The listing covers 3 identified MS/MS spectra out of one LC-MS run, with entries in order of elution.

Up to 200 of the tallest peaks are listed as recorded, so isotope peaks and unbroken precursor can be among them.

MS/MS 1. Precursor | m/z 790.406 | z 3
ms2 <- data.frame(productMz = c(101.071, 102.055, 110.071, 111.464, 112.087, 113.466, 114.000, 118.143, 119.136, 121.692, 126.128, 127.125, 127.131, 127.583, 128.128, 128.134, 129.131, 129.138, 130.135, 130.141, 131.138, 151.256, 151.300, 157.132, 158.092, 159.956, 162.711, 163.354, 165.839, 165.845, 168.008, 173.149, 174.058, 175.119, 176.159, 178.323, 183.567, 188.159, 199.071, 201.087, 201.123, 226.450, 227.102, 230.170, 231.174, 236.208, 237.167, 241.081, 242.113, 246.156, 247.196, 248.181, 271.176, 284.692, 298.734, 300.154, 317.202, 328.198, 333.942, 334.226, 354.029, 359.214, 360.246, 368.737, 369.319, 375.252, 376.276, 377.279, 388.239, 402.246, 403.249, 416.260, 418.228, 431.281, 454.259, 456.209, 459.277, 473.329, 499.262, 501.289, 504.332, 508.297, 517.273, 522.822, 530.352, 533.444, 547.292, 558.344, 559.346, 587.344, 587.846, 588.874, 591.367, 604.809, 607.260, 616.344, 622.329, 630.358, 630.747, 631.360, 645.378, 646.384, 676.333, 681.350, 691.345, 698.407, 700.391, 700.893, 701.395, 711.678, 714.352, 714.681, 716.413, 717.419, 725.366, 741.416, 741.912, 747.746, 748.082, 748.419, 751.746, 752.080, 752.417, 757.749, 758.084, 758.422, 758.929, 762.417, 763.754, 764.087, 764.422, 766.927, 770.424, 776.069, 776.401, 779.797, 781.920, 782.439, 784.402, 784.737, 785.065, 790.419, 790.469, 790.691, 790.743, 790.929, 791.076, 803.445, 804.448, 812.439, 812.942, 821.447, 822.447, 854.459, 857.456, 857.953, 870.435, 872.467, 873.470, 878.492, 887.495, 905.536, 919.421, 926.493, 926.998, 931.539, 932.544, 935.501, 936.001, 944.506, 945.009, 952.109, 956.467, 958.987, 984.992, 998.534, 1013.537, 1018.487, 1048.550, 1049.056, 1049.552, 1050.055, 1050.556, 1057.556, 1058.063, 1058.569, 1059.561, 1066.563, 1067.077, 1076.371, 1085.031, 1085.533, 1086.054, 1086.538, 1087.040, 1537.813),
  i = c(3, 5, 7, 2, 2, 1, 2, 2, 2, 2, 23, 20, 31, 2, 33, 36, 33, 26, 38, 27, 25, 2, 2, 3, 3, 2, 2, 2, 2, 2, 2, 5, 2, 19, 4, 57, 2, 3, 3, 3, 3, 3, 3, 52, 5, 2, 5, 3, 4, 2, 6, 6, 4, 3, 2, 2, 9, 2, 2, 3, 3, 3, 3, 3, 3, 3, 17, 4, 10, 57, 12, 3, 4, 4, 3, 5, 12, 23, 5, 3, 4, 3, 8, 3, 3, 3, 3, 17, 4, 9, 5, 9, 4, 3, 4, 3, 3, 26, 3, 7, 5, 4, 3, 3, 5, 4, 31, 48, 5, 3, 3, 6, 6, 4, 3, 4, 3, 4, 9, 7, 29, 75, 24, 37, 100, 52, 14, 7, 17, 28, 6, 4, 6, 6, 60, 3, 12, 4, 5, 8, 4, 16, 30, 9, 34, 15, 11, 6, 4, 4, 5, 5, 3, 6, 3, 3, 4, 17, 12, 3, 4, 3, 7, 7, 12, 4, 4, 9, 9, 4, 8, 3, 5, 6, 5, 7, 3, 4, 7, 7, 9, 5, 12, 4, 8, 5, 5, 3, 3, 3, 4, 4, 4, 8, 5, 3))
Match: (tmt)-SAAVSASS(ph)PEAK(tmt)DLN(deam)GGLR, 0.90
Formula: C91[13C]8H168N25[15N]2O37P
Protein match: DNA mismatch repair protein Msh6 (Msh6, P54276)
Taxon: Mus musculus
Measured neutral mass: 2368.196 Da
Peak labels: 102.055 = imm(E), 112.087 = imm(R-17), 126.128 = tag reporter, 127.125 = tag reporter, 127.131 = tag reporter, 128.128 = tag reporter, 128.134 = tag reporter, 129.131 = tag reporter, 129.138 = tag reporter, 130.135 = tag reporter, 130.141 = tag reporter, 131.138 = tag reporter, 158.092 = y1-17, 175.119 = y1, 230.170 = tag ion, 231.174 = tag ion M+1, 271.176 = y2-17, 317.202 = b1, 328.198 = y3-17, 360.246 = a2, 388.239 = b2, 402.246 = y4, 403.249 = y4 M+1, 431.281 = a3, 459.277 = b3, 517.273 = y5, 530.352 = a4, 558.344 = b4, 559.346 = b4 M+1, 587.344 = y9^2+, 587.846 = y9^2+ M+1, 630.358 = y6, 631.360 = y6 M+1, 645.378 = b5, 646.384 = b5 M+1, 698.407 = b6-18, 700.391 = y11^2+, 700.893 = y11^2+ M+1, 701.395 = y11^2+ M+2, 716.413 = b6, 717.419 = b6 M+1, 757.749 = precursor-98^3+, 770.424 = int PEAK(tmt)D, 784.402 = precursor-18^3+, 784.737 = precursor-17^3+, 785.065 = precursor-17^3+ M+1, 803.445 = b7, 804.448 = b7 M+1, 821.447 = b13-98^2+, 857.456 = y15-98^2+, 857.953 = y15-98^2+ M+1, 870.435 = b13^2+, 872.467 = b8-98, 873.470 = b8-98 M+1, 935.501 = b15-98^2+, 936.001 = b15-98^2+ M+1

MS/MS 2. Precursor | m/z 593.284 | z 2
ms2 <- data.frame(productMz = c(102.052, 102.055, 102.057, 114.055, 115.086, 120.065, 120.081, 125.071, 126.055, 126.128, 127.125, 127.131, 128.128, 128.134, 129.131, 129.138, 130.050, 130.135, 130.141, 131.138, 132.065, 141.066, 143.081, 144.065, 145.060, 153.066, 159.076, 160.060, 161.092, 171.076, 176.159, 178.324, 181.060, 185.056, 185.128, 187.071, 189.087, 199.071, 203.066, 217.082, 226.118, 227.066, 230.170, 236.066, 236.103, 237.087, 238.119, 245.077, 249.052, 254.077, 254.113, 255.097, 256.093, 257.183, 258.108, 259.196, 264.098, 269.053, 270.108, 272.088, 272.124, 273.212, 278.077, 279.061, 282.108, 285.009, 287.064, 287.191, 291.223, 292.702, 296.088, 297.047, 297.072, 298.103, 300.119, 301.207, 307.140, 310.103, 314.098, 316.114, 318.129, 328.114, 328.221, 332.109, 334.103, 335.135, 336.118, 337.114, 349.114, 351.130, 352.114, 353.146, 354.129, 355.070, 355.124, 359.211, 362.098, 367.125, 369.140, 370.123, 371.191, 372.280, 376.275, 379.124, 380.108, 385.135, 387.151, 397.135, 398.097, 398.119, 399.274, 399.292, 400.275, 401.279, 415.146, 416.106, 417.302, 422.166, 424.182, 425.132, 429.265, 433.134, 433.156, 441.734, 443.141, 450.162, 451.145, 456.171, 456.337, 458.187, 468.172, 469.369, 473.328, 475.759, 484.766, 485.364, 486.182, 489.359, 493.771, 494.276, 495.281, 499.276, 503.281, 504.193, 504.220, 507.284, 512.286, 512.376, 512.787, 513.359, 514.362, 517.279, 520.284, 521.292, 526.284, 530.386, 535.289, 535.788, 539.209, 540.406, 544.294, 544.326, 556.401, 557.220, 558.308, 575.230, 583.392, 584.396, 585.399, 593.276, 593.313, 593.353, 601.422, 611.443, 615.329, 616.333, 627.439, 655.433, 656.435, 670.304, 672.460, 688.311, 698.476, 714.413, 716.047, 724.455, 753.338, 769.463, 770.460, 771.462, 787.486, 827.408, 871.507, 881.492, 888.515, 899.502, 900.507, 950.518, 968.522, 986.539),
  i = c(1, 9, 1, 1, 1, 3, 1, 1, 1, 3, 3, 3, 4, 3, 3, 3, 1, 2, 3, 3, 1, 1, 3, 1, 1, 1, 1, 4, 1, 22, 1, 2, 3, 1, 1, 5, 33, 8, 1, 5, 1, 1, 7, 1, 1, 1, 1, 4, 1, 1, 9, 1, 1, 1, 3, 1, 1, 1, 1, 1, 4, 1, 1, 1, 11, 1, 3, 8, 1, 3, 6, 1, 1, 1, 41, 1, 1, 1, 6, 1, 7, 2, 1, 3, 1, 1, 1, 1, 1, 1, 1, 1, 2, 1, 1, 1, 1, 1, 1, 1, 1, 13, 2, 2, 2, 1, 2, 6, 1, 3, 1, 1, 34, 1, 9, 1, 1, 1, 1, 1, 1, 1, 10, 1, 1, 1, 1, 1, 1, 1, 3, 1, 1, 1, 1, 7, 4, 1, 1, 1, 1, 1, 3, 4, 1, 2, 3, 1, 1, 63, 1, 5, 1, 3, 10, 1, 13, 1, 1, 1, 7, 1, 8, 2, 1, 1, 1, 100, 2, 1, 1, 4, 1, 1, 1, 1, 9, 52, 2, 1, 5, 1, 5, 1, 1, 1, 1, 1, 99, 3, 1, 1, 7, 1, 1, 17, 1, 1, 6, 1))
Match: (tmt)-GILAADES(ph)T, 0.98
Formula: C44[13C]4H82N10[15N]O21P
Measured neutral mass: 1184.553 Da
Peak labels: 102.055 = y1-18, 115.086 = int AA-28, 120.065 = y1, 126.128 = tag reporter, 127.125 = tag reporter, 127.131 = tag reporter, 128.128 = tag reporter, 128.134 = tag reporter, 129.131 = tag reporter, 129.138 = tag reporter, 130.135 = tag reporter, 130.141 = tag reporter, 131.138 = tag reporter, 143.081 = int AA, 159.076 = int AD-28, 185.128 = int LA, 187.071 = int AD, 189.087 = y2-98, 217.082 = int DE-28, 227.066 = int DE-18, 230.170 = tag ion, 245.077 = int DE, 258.108 = int AAD, 259.196 = a1, 269.053 = y2-18, 287.064 = y2, 287.191 = b1, 297.047 = int ES(ph), 298.103 = int ADE-18, 316.114 = int ADE, 318.129 = y3-98, 371.191 = int LAAD, 372.280 = a2, 387.151 = int AADE, 398.097 = y3-18, 400.275 = b2, 401.279 = b2 M+1, 416.106 = y3, 433.156 = y4-98, 485.364 = a3, 504.193 = y5-98, 513.359 = b3, 514.362 = b3 M+1, 544.294 = precursor-98^2+, 556.401 = a4, 575.230 = y6-98, 584.396 = b4, 585.399 = b4 M+1, 627.439 = a5, 655.433 = b5, 656.435 = b5 M+1, 688.311 = y7-98, 770.460 = b6, 771.462 = b6 M+1, 871.507 = a7, 881.492 = b7-18, 899.502 = b7, 900.507 = b7 M+1, 968.522 = b8-98

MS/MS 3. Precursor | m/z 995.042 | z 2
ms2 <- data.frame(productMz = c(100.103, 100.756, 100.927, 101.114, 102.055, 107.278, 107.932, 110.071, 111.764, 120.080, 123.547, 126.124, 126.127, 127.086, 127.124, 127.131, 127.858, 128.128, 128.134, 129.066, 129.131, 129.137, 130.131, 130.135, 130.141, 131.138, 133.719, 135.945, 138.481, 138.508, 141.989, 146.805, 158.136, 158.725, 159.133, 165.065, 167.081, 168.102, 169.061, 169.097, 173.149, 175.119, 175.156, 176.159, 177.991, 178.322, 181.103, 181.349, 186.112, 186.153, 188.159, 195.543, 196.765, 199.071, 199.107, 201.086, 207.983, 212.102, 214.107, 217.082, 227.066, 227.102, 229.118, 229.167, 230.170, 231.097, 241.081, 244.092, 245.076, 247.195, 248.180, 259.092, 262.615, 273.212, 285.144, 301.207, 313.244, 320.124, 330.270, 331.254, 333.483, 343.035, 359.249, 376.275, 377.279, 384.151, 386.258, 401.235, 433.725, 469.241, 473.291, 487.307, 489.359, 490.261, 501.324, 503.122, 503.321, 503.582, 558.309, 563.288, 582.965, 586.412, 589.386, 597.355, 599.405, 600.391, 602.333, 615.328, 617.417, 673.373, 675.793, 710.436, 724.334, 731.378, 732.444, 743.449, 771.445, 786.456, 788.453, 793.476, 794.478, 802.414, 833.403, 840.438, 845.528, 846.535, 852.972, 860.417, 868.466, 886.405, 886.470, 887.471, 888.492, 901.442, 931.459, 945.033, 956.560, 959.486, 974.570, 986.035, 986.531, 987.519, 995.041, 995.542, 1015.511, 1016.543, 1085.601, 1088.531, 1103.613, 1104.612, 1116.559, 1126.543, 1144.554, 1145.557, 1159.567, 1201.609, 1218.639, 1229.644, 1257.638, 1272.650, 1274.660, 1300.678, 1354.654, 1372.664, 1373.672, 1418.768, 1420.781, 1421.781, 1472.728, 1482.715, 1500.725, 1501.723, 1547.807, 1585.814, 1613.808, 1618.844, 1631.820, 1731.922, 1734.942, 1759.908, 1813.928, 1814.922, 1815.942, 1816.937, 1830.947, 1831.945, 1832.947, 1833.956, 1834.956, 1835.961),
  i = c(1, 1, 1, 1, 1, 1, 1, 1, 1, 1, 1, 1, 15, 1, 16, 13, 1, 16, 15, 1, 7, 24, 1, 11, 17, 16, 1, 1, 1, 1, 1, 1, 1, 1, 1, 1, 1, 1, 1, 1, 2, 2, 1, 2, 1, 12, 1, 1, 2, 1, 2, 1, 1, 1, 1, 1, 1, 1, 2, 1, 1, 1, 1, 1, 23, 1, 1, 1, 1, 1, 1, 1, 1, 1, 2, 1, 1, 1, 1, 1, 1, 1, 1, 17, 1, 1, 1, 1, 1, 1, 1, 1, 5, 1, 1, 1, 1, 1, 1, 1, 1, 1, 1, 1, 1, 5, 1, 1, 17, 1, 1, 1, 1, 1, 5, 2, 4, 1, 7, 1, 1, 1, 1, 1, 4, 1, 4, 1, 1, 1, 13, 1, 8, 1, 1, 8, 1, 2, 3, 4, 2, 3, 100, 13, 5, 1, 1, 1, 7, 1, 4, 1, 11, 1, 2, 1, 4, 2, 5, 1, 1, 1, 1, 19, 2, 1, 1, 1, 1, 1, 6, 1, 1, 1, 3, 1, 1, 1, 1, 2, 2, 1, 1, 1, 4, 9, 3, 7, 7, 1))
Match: (tmt)-IAEK(succ)DEEIDQLK(tmt), 0.90
Formula: C81[13C]8H147N17[15N]2O31
Measured neutral mass: 1988.069 Da
Peak labels: 102.055 = imm(E), 126.124 = tag reporter, 126.127 = tag reporter, 127.124 = tag reporter, 127.131 = tag reporter, 128.128 = tag reporter, 128.134 = tag reporter, 129.131 = tag reporter, 129.137 = tag reporter, 130.131 = tag reporter, 130.135 = tag reporter, 130.141 = tag reporter, 131.138 = tag reporter, 201.086 = int AE, 217.082 = int DE-28, 227.066 = int DE-18, 229.118 = int ID, 230.170 = tag ion, 231.097 = int EE-28, 241.081 = int EE-18, 244.092 = int DQ, 245.076 = int DE, 259.092 = int EE, 359.249 = y1-17, 376.275 = y1, 377.279 = y1 M+1, 489.359 = y2, 599.405 = y3-18, 600.391 = y3-17, 617.417 = y3, 732.444 = y4, 743.449 = a4, 771.445 = b4, 845.528 = y5, 846.535 = y5 M+1, 868.466 = b5-18, 886.470 = b5, 887.471 = b5 M+1, 956.560 = y6-18, 974.570 = y6, 986.035 = precursor-18^2+, 986.531 = precursor-18^2+ M+1, 987.519 = a6, 995.041 = precursor^2+, 995.542 = precursor^2+ M+1, 1015.511 = b6, 1085.601 = y7-18, 1103.613 = y7, 1104.612 = y7 M+1, 1116.559 = a7, 1126.543 = b7-18, 1144.554 = b7, 1145.557 = b7 M+1, 1201.609 = y8-17, 1218.639 = y8, 1229.644 = a8, 1257.638 = b8, 1354.654 = b9-18, 1372.664 = b9, 1373.672 = b9 M+1, 1472.728 = a10, 1482.715 = b10-18, 1500.725 = b10, 1501.723 = b10 M+1, 1585.814 = a11, 1613.808 = b11

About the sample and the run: Sample organism: Mus musculus. Experimental condition: strain: C57BL/6J; material: quadriceps muscle; extract: TiO2 phosphopeptide enrichment (acetyl-lysine flow-through); sex: female; mixed groups: young, aged, aged + Corylin, pooled reference. The enzyme used for digestion was trypsin. Data were collected on Orbitrap Fusion Lumos.